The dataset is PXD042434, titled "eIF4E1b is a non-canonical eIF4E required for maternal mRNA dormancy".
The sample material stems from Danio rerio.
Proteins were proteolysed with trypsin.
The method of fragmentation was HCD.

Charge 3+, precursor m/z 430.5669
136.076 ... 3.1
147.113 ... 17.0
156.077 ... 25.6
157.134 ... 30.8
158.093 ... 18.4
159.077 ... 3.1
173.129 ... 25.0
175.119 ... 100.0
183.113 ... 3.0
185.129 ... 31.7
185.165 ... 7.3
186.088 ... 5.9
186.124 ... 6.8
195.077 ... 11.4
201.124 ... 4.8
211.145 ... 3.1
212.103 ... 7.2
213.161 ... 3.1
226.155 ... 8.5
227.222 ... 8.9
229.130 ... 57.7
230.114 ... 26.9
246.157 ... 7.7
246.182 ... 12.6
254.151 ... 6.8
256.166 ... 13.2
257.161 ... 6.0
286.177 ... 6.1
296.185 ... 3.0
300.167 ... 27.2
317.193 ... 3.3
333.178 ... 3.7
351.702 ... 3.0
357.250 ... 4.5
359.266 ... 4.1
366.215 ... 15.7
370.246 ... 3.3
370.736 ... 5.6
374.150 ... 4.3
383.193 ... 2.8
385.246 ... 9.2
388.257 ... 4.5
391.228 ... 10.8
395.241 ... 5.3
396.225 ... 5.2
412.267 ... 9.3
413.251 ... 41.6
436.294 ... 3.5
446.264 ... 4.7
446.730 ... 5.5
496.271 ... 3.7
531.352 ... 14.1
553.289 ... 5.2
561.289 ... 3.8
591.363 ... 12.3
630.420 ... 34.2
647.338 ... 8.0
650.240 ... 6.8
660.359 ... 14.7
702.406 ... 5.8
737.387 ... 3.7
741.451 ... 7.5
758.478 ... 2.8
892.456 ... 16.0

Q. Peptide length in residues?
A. 13 residues long.

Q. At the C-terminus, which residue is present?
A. Histidine, written H.

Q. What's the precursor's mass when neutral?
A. 1288.679 Da, from (m/z − 1.00728) × 3.

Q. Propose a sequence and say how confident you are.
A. LAGGVGDEPKPLH (99%)

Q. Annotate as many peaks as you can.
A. y1 = 156.08, y3 = 366.22, y5 = 591.36, y5++ = 296.19, y8 = 892.46, y8++ = 446.73, y9++ = 496.27, y11++ = 553.29, b2 = 185.13, y6-H2O++ = 351.70, a2 = 157.13, int(AGG) = 186.09, int(PKPL) = 436.29